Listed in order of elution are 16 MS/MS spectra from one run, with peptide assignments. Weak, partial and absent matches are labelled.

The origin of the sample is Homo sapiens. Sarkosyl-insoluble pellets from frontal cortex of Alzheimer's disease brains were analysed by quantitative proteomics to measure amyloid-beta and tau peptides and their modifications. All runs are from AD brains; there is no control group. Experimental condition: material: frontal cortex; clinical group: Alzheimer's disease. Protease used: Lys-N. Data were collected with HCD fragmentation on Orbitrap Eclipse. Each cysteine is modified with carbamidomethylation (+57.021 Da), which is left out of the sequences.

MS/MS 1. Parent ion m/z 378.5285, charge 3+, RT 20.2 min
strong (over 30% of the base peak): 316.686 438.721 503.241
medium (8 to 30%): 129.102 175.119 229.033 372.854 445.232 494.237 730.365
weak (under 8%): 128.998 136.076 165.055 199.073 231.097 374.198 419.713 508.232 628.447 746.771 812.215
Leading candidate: KEEDGLRMR
Confidence: firm, 99%
Alternatives: none in contention
Formula: C45H80N16O16S | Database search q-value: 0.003 | Protein's organism: Homo sapiens | Order taken from the database: G5-M8
Peak assignments:
* 175.119 = y1
* 316.686 = y5 2+
* 372.854 = precursor-NH3 3+
* 374.198 = y6 2+
* 438.721 = y7 2+
* 445.232 = y3-NH3
* 494.237 = y8-H2O 2+
* 503.241 = y8 2+
* 730.365 = y6-NH3

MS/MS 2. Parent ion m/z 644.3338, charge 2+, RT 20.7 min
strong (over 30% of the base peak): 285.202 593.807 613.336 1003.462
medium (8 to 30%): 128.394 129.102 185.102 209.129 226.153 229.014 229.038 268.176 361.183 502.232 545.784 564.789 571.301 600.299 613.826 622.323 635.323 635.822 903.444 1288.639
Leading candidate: none found

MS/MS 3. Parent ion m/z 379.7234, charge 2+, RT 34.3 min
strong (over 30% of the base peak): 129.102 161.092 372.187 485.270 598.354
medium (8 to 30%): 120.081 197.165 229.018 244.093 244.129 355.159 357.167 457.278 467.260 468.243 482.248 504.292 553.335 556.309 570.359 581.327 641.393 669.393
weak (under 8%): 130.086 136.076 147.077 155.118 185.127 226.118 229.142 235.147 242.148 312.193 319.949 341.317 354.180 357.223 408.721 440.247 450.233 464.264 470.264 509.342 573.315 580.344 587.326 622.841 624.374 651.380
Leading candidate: KDQLLAA
Confidence: good, 90%
Alternatives: none in contention
Formula: C33H59N9O11 | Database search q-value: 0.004 | Protein's organism: Homo sapiens | Order taken from the database: K1-D2
Peak assignments:
* 161.092 = y2
* 185.127 = int LA
* 226.118 = b2-H2O
* 242.148 = int QL
* 244.093 = int DQ
* 244.129 = b2
* 354.180 = b3-H2O
* 355.159 = b3-NH3
* 372.187 = b3
* 457.278 = a4
* 467.260 = b4-H2O
* 468.243 = b4-NH3
* 485.270 = b4
* 570.359 = a5
* 580.344 = b5-H2O
* 581.327 = b5-NH3
* 598.354 = b5
* 641.393 = a6
* 651.380 = b6-H2O
* 669.393 = b6

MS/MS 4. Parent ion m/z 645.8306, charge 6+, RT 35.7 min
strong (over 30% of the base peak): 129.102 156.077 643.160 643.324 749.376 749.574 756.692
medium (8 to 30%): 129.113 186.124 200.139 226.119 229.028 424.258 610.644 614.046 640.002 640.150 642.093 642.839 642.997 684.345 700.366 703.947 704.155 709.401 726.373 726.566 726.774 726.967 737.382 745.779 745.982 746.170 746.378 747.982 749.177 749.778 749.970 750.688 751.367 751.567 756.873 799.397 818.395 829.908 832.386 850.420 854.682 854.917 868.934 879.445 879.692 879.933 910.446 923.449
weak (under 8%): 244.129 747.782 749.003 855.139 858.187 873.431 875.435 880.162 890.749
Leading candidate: no confident match

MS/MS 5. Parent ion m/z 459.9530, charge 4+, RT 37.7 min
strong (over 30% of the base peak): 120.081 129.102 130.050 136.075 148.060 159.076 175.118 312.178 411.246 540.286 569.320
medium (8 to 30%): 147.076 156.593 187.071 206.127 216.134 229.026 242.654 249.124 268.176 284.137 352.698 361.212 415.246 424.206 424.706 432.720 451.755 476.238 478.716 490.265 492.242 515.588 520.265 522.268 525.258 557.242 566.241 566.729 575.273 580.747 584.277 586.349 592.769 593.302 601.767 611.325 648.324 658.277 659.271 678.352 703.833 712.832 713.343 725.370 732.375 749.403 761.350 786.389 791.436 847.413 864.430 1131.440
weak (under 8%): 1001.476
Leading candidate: unknown
Some peaks fit a peptide that may have been co-isolated: KRFPGYDSESKEFNAEVHR/5 at m/z 460.03, with y1 175.118, y2 312.178, y3 411.246, y4 540.286, b5 586.349, y5 611.325, y6 725.370, b7 864.430, y8 1001.476

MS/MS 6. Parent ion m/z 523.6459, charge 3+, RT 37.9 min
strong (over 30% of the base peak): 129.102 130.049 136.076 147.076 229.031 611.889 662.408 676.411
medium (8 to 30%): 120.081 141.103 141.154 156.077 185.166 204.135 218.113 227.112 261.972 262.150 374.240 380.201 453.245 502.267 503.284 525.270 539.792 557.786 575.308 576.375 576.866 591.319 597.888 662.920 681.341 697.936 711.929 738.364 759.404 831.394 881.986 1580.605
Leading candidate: KGIRRIVAVTGAEAQ
Confidence: good, 90%
Alternatives: none in contention
Formula: C67H121N23O20 | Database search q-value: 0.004 | Protein's organism: Homo sapiens | Order taken from the database: K1-G11
Peak assignments:
* 130.049 = y1-NH3
* 141.103 = b3-H2O 2+
* 147.076 = y1
* 218.113 = y2
* 576.375 = b11 2+
* 611.889 = b12 2+
* 676.411 = b13 2+
* 711.929 = b14 2+

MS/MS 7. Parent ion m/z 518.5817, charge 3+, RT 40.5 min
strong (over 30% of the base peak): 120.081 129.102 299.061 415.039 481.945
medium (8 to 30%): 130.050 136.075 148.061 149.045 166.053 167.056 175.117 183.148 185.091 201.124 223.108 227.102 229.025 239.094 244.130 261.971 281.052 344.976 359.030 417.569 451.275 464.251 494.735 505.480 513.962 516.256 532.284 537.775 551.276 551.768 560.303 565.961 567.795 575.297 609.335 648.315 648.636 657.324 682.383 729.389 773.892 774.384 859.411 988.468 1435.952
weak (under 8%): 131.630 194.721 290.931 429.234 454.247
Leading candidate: KKTEEAGDEIETFG
Confidence: good, 90%
Alternatives: none in contention
Formula: C66H104N16O27 | Order taken from the database: T3-D8, E11-T12, F13-G14
Peak assignments:
* 120.081 = imm F
* 129.102 = b2 2+
* 223.108 = y2
* 494.735 = b9 2+
* 551.276 = b10 2+
* 657.324 = b12-H2O 2+
* 859.411 = b8
* 988.468 = b9

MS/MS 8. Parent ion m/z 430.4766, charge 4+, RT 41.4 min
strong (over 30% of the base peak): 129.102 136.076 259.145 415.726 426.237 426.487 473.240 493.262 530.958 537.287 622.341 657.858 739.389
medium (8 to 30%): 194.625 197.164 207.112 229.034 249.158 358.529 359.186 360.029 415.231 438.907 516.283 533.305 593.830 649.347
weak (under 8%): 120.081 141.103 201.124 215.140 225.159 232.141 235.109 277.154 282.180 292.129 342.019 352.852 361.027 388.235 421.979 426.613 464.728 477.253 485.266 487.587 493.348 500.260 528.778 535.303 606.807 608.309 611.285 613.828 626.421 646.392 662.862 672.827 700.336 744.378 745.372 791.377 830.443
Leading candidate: no confident match

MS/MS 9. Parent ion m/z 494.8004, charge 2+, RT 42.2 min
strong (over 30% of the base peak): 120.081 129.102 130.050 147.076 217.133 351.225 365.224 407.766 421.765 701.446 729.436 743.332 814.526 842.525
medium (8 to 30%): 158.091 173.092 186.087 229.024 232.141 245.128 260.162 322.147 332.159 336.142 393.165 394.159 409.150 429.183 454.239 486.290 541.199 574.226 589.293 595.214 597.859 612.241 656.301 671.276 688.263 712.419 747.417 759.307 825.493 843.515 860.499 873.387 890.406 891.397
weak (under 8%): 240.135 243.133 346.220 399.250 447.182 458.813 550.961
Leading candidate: KLRSPFLQ
Confidence: fair, 75%
Alternatives: none in contention
Peak assignments:
* 120.081 = imm F
* 130.050 = y1-NH3
* 147.076 = y1
* 243.133 = y2-NH3
* 260.162 = y2
* 332.159 = int SPF
* 365.224 = b6 2+
* 421.765 = b7 2+
* 486.290 = precursor-NH3 2+
* 701.446 = a6
* 712.419 = b6-NH3
* 729.436 = b6
* 747.417 = y6
* 814.526 = a7
* 825.493 = b7-NH3
* 842.525 = b7
* 860.499 = y7

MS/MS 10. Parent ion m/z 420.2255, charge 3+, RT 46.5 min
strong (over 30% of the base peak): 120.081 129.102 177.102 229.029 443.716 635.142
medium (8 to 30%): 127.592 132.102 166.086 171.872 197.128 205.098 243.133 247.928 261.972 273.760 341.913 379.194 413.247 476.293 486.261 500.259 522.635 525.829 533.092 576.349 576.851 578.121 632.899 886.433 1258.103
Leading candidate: KERDVEELQL
Confidence: good, 90%
Alternatives: none in contention
Formula: C53H91N15O20 | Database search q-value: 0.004 | Protein's organism: Homo sapiens | Order taken from the database: K1-E6
Peak assignments:
* 132.102 = y1
* 243.133 = y2-NH3
* 379.194 = b6 2+
* 443.716 = b7 2+
* 500.259 = b8 2+
* 886.433 = b7

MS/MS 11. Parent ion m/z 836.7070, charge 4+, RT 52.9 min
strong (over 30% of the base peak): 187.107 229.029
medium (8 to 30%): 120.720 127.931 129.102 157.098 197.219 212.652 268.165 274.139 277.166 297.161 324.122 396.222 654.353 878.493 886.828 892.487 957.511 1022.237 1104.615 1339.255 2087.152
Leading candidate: KTPAQQPGPAKPPTQQVGTPKPLAQQPGLQSPA
Confidence: tentative, 60%
Alternatives: none in contention
Peak assignments:
* 187.107 = y2
* 268.165 = int PGL
* 274.139 = y3
* 396.222 = int QPGL
* 654.353 = b6
* 892.487 = b26 3+
* 1104.615 = b11

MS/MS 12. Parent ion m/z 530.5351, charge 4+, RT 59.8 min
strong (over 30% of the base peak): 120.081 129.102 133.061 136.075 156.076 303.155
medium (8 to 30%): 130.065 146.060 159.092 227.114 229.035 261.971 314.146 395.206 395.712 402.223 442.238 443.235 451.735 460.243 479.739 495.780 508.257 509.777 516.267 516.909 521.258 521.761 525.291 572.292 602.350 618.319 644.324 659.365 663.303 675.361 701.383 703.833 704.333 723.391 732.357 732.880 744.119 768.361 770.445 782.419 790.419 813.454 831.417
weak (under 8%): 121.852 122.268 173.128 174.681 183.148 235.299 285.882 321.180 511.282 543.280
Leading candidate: unidentified

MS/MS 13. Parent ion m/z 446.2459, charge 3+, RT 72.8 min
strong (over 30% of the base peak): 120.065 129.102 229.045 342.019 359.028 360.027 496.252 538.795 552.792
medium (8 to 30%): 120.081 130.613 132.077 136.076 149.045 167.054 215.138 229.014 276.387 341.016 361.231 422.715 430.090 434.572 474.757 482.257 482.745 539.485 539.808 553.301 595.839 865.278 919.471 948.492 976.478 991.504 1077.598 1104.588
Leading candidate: KGPEFREFLLT
Confidence: good, 90%
Alternatives: none in contention
Formula: C63H97N15O17 | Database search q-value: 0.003 | Protein's organism: Homo sapiens | Order taken from the database: K1-E7
Peak assignments:
* 120.065 = y1
* 120.081 = imm F
* 215.138 = y2-H2O
* 422.715 = b7 2+
* 496.252 = b8 2+
* 552.792 = b9 2+
* 991.504 = b8
* 1104.588 = b9

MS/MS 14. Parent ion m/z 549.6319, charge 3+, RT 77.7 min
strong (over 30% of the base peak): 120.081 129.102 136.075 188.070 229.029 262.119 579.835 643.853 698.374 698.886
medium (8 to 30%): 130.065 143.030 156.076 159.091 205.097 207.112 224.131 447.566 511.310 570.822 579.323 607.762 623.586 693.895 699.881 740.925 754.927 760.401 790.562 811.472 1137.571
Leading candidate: KFAYLGRLAHEVGW
Confidence: good, 90%
Alternatives: none in contention
Formula: C79H115N21O18 | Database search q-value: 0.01 | Protein's organism: Homo sapiens | Order taken from the database: K1-H10
Peak assignments:
* 120.081 = imm F
* 136.075 = imm Y
* 159.091 = imm W
* 205.097 = y1
* 262.119 = y2
* 570.822 = b10-NH3 2+
* 579.323 = b10 2+
* 643.853 = b11 2+

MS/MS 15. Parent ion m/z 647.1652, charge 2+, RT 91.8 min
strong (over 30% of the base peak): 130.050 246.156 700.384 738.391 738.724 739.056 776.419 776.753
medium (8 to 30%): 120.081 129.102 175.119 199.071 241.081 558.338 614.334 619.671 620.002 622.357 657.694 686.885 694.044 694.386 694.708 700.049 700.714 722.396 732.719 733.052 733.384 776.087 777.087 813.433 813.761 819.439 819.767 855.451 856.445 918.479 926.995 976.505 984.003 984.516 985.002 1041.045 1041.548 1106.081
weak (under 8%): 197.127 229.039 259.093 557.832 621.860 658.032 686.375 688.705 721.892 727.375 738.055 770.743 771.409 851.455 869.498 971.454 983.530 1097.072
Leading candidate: no reliable match

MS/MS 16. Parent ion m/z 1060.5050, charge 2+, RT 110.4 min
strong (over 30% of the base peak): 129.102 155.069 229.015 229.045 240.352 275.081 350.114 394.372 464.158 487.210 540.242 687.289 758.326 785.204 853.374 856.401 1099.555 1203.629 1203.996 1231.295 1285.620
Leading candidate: [+42.0106]-TANGTAEAVQIQFGLINCGN
Confidence: good, 90%
Alternatives: none in contention
Formula: C89H142N26O32S | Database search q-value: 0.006 | Protein's organism: Homo sapiens | Order taken from the database: T1-T5, A6-E7, V9-I16, C18-N20
Peak assignments:
* 350.114 = y3
* 464.158 = y4
* 487.210 = b5
* 540.242 = b6-H2O
* 687.289 = b7
* 758.326 = b8